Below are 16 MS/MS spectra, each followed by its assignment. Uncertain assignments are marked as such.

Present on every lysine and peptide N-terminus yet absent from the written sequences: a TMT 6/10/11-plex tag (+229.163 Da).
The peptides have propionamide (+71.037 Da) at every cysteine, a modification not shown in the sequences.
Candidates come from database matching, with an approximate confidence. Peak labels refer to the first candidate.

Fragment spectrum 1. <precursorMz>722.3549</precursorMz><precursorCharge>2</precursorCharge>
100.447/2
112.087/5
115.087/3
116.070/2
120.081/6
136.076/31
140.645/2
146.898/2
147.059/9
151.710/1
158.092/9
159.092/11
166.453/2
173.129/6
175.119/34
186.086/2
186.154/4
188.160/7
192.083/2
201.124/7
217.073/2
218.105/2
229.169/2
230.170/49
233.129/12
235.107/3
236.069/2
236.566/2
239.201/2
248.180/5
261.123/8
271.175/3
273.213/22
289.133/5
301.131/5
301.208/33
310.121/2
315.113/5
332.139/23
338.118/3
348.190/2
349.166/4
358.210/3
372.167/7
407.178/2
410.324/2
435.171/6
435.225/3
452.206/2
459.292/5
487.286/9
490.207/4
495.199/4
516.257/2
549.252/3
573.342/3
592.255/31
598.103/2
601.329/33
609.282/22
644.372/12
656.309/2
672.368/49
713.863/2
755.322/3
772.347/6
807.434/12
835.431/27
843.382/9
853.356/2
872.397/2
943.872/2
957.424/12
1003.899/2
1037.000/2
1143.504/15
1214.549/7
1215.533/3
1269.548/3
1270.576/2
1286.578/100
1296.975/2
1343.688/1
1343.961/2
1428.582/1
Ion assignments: 175.119: y1; 349.166: y2; 609.282: y4; 772.347: y5; 843.382: y6; 957.424: y7; 1143.504: y8; 301.208: b1; 487.286: b2; 601.329: b3; 672.368: b4; 835.431: b5; 158.092: y1-NH3; 332.139: y2-NH3; 495.199: y3-NH3; 592.255: y4-NH3; 755.322: y5-NH3; 273.213: a1; 459.292: a2; 644.372: a4; 807.434: a5; 186.086: NA internal; 233.129: YP-CO internal; 235.107: AY internal; 261.123: YP internal; 301.131: WN internal; 310.121: YC-CO internal; 338.118: YC internal; 372.167: WNA internal; 435.171: PYC internal; 112.087: immonium R-NH3; 136.076: immonium Y; 159.092: immonium W; 230.170: intact tag
ID: AWNAYPYCR
P(correct): 99%

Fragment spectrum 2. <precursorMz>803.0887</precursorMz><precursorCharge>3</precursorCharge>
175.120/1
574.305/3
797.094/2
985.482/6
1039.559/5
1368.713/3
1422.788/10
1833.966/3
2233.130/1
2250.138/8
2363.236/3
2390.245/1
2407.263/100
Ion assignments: 175.120: y1; 1039.559: y10; 1422.788: y14; 574.305: b4; 985.482: b9; 1368.713: b13; 1833.966: b18; 2233.130: b22; 797.094: precursor-H2O(3+); 2407.263: precursor
ID: GEGTPAAGDGLGRPLGPTPSQSR
P(correct): 60%
Next best: anything else (confidence 40%)

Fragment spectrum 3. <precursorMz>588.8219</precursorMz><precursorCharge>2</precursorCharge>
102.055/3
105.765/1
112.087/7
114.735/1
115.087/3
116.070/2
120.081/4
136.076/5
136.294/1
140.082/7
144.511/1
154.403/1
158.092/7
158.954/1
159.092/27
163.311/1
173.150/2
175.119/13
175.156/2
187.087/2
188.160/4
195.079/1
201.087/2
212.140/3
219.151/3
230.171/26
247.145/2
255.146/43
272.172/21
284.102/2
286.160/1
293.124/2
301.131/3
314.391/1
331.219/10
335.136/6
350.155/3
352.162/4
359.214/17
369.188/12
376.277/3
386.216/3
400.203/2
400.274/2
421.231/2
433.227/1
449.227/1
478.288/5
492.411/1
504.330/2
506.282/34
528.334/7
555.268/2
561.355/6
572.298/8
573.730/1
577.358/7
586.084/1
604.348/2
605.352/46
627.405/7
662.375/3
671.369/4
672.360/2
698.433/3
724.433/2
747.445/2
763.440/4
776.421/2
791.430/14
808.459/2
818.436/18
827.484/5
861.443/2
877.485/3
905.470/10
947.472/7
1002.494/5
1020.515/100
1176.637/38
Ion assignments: 175.119: y1; 272.172: y2; 386.216: y3; 572.298: y4; 671.369: y5; 818.436: y6; 359.214: b1; 506.282: b2; 605.352: b3; 791.430: b4; 905.470: b5; 158.092: y1-NH3; 255.146: y2-NH3; 369.188: y3-NH3; 555.268: y4-NH3; 331.219: a1; 478.288: a2; 577.358: a3; 763.440: a4; 877.485: a5; 1176.637: precursor; 219.151: FV-CO internal; 247.145: FV internal; 301.131: WN internal; 433.227: FVW internal; 102.055: immonium E; 112.087: immonium R-NH3; 120.081: immonium F; 159.092: immonium W; 230.171: intact tag
ID: EFVWNPR
P(correct): 99%

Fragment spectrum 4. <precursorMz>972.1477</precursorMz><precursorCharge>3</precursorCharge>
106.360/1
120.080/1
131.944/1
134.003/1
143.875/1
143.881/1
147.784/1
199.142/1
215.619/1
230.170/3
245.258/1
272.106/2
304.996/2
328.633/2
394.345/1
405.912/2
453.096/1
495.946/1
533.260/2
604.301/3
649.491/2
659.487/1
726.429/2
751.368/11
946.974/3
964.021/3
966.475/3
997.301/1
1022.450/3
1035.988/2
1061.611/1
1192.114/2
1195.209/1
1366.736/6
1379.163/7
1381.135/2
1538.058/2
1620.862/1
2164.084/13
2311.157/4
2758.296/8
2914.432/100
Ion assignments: 1366.736: y9; 946.974: y14(2+); 2164.084: y16; 2311.157: y17; 533.260: b2; 604.301: b3; 751.368: b4; 1022.450: b6; 966.475: precursor-NH3(3+); 2914.432: precursor; 120.080: immonium F; 230.170: intact tag
ID: CEAFPCPNTVDCFVSRPTEK
P(correct): 90%

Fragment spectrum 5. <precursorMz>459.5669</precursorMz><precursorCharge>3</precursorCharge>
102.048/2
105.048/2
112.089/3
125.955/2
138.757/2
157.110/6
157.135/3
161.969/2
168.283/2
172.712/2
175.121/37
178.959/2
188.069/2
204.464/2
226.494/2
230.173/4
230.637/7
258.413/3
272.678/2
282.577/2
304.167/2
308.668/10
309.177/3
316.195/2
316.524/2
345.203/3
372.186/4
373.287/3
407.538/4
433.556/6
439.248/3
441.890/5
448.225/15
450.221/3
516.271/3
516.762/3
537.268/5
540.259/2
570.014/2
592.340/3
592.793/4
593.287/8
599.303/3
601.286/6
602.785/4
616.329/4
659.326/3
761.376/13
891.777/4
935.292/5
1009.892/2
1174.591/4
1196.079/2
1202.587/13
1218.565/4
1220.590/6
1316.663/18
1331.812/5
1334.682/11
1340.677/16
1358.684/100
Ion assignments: 175.121: y1; 304.167: y2; 230.637: y3(2+); 761.376: y5; 516.762: y7(2+); 345.203: b1; 616.329: b3; 308.668: b3(2+); 537.268: b6(2+); 1202.587: b7; 157.110: y1-H2O; 372.186: y5-H2O(2+); 599.303: b3-NH3; 450.221: b5-H2O(2+); 592.793: b7-H2O(2+); 593.287: b7-NH3(2+); 1174.591: a7; 112.089: immonium R-NH3; 230.173: intact tag
ID: DRDWDRER
P(correct): 90%

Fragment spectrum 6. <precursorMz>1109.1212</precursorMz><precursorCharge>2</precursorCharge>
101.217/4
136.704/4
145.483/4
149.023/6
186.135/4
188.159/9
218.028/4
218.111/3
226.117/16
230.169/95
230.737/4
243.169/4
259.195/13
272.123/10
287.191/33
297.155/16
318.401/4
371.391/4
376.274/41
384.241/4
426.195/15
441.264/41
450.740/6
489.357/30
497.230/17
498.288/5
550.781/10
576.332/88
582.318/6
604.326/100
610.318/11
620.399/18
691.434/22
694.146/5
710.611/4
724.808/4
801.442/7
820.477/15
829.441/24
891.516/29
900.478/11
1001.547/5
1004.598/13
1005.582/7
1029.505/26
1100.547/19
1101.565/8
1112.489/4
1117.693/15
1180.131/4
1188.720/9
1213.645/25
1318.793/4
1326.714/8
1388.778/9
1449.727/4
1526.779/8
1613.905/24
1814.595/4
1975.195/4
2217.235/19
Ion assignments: 376.274: y1; 489.357: y2; 620.399: y3; 691.434: y4; 820.477: y5; 891.516: y6; 1004.598: y7; 1117.693: y8; 1188.720: y9; 1388.778: y11; 1613.905: y13; 287.191: b1; 384.241: b2; 441.264: b3; 604.326: b4; 829.441: b6; 900.478: b7; 1029.505: b8; 1100.547: b9; 1213.645: b10; 1326.714: b11; 1526.779: b13; 259.195: a1; 576.332: a4; 801.442: a6; 2217.235: precursor; 226.117: PQ internal; 272.123: AEA internal; 297.155: PQA internal; 426.195: PQAE internal; 497.230: PQAEA internal; 610.318: PQAEAL internal; 230.169: intact tag
ID: GPGYPQAEALLAEAMLK
P(correct): 99%

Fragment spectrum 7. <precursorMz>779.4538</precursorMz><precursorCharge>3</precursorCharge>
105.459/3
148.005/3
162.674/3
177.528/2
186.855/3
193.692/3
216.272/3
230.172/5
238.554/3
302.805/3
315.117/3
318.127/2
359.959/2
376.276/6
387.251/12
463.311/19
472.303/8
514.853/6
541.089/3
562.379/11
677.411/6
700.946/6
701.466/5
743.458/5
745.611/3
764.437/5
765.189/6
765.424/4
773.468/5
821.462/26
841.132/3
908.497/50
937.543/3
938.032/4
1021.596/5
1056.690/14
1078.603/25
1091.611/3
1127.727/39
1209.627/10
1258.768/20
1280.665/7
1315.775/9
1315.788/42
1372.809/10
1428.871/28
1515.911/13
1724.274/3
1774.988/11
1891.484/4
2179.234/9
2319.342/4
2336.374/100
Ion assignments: 376.276: y1; 463.311: y2; 562.379: y3; 677.411: y4; 764.437: y5; 821.462: y6; 908.497: y7; 1021.596: y8; 1078.603: y9; 1209.627: y10; 1280.665: y11; 387.251: b3(2+); 472.303: b5(2+); 1056.690: b6; 1127.727: b7; 1258.768: b8; 1315.775: b9; 1428.871: b10; 1515.911: b11; 1774.988: b14; 937.543: b15(2+); 773.468: precursor-H2O(3+); 2336.374: precursor; 230.172: intact tag
ID: KADIGIAMGISGSDVSK
P(correct): 99%

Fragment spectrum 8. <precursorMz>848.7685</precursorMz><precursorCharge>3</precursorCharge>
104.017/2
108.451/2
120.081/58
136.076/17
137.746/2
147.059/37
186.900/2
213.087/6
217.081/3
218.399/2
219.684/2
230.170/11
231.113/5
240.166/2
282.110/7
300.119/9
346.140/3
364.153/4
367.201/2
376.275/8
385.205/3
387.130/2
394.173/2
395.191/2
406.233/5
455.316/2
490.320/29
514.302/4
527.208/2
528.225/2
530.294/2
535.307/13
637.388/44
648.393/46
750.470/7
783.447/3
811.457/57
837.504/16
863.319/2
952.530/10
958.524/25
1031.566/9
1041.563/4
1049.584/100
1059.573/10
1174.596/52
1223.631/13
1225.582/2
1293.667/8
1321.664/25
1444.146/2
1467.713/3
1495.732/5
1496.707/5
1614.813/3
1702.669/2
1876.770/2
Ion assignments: 376.275: y1; 490.320: y2; 637.388: y3; 750.470: y4; 837.504: y5; 952.530: y6; 1049.584: y7; 1223.631: y8; 535.307: b3; 648.393: b4; 811.457: b5; 958.524: b6; 1059.573: b7; 1174.596: b8; 1321.664: b9; 1031.566: y7-H2O; 1467.713: y10-H2O; 1041.563: b7-H2O; 1293.667: a9; 213.087: PD internal; 217.081: TD internal; 282.110: PDS-H2O internal; 300.119: PDS internal; 346.140: FTD-H2O internal; 364.153: FTD internal; 120.081: immonium F; 136.076: immonium Y; 230.170: intact tag
ID: AAYIYFTDFCPDSLFNK
P(correct): 99%

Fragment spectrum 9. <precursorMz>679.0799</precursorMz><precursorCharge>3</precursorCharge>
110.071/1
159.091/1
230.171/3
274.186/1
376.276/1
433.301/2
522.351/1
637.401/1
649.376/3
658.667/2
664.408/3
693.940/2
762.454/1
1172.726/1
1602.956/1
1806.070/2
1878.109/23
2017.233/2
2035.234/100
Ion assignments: 376.276: y1; 433.301: y2; 649.376: y4; 762.454: y5; 522.351: b5(2+); 1172.726: b6; 637.401: b7(2+); 693.940: b8(2+); 1602.956: b10; 2035.234: precursor; 230.171: intact tag
ID: TELLKETISEGK
P(correct): 90%

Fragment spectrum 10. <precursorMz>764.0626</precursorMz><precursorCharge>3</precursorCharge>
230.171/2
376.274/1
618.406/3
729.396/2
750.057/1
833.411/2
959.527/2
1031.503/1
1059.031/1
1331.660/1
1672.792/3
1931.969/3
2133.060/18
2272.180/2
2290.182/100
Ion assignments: 376.274: y1; 618.406: y3; 959.527: y6; 729.396: y11(2+); 1931.969: y15; 833.411: b5; 1331.660: b10; 1672.792: b13; 2290.182: precursor; 230.171: intact tag
ID: EATCQPSGTRPEDIEK
P(correct): 90%

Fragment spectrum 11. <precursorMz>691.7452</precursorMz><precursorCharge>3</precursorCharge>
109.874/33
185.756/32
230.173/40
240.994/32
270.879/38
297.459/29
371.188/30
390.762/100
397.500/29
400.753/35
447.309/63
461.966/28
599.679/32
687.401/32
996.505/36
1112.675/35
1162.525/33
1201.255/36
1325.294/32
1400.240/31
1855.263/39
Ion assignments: 996.505: y6
ID: APVLVALALIECGM(+15.99)K
P(correct): 60%
Next best: anything else (confidence 40%)

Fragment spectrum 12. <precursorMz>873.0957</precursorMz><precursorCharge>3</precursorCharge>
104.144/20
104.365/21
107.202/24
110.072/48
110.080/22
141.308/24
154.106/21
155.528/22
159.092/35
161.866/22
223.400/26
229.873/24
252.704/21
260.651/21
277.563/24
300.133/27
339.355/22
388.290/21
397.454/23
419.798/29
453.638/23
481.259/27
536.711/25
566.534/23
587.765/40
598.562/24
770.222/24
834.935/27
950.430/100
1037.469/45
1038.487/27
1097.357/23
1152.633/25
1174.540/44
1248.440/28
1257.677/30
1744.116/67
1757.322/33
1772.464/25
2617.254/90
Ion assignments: 950.430: y7; 1037.469: y8; 1174.540: y9; 587.765: y9(2+); 1257.677: b9; 2617.254: precursor; 110.072: immonium H; 159.092: immonium W
ID: FAELVYTGFWHSPECEFVR
P(correct): 60%
Next best: anything else (confidence 40%)

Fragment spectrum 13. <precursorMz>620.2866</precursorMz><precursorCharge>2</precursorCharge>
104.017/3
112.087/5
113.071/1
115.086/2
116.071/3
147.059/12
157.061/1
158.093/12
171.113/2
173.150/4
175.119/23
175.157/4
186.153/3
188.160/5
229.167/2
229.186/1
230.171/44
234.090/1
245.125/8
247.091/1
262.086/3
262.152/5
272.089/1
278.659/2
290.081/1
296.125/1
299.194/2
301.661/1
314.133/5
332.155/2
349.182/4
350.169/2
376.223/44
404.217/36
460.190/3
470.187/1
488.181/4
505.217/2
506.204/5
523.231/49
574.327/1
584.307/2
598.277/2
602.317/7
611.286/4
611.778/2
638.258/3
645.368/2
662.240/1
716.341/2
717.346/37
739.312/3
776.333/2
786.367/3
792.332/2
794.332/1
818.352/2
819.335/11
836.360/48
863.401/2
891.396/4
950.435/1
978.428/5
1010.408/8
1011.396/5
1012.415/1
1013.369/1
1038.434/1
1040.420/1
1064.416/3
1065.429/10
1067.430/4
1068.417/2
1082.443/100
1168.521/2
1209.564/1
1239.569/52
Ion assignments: 175.119: y1; 262.152: y2; 349.182: y3; 523.231: y4; 638.258: y5; 739.312: y6; 836.360: y7; 404.217: b1; 602.317: b3; 717.346: b4; 891.396: b5; 978.428: b6; 158.093: y1-NH3; 245.125: y2-NH3; 332.155: y3-NH3; 505.217: y4-H2O; 506.204: y4-NH3; 818.352: y7-H2O; 819.335: y7-NH3; 584.307: b3-H2O; 376.223: a1; 574.327: a3; 863.401: a5; 950.435: a6; 611.286: precursor-H2O(2+); 611.778: precursor-NH3(2+); 1239.569: precursor; 234.090: CS-CO internal; 262.086: CS internal; 290.081: DC internal; 296.125: PTD-H2O internal; 314.133: PTD internal; 488.181: PTDC internal; 112.087: immonium R-NH3; 230.171: intact tag
ID: CPTDCSSR
P(correct): 99%

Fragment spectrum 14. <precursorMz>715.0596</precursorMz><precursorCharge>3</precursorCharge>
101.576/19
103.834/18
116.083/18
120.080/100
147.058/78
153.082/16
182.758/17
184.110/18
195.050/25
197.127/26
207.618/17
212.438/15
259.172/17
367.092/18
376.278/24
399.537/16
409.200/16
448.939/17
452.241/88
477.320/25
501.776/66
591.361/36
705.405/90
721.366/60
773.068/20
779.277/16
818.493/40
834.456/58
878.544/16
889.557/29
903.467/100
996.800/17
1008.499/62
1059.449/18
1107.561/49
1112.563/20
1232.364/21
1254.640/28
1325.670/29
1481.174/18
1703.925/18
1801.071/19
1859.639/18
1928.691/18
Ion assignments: 376.278: y1; 477.320: y2; 591.361: y3; 705.405: y4; 818.493: y5; 721.366: b5; 834.456: b6; 1008.499: b7; 1107.561: b8; 1254.640: b9; 1325.670: b10; 120.080: immonium F
ID: TGEGFLCVFAINNTK
P(correct): 99%

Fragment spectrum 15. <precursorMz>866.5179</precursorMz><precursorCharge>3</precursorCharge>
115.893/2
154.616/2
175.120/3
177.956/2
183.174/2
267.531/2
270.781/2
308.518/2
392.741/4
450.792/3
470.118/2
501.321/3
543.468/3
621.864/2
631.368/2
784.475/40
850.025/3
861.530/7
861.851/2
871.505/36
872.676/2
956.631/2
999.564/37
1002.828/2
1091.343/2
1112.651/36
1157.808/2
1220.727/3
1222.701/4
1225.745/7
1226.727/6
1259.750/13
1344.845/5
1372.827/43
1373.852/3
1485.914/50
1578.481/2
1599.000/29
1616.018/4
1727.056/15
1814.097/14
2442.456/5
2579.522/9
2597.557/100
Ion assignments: 175.120: y1; 784.475: y8; 392.741: y8(2+); 871.505: y9; 999.564: y10; 1112.651: y11; 1225.745: y12; 501.321: b5(2+); 1259.750: b8; 1372.827: b9; 1485.914: b10; 1599.000: b11; 1727.056: b12; 1814.097: b13; 621.864: b8-NH3(2+); 2597.557: precursor
ID: AKELTGSNLLLQSPGVLTAAR
P(correct): 90%

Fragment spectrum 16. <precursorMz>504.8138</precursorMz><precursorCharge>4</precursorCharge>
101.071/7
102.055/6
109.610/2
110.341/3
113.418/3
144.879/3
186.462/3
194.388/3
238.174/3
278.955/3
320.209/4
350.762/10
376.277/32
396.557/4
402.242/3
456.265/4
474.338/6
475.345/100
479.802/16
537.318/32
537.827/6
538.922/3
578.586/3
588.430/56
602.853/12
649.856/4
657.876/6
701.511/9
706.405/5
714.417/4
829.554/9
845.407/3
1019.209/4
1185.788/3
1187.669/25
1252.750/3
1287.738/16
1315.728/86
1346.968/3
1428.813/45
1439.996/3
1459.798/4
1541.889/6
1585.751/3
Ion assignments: 376.277: y1; 475.345: y2; 238.174: y2(2+); 588.430: y3; 701.511: y4; 350.762: b2(2+); 829.554: b3; 479.802: b4(2+); 537.318: b5(2+); 1187.669: b6; 1315.728: b7; 1428.813: b8; 1541.889: b9; 649.856: b7-NH3(2+); 1287.738: a7; 101.071: immonium Q; 102.055: immonium E
ID: IKEEDNQLIVK
P(correct): 99%

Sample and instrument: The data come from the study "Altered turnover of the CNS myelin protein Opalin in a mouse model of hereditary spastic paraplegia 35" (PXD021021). Species sampled: Mus musculus. Protein cleavage by trypsin. Instrument of acquisition: LTQ Orbitrap Velos. These are deconvoluted peaks, so an ion of higher charge, the precursor included, can appear at its 1+ m/z.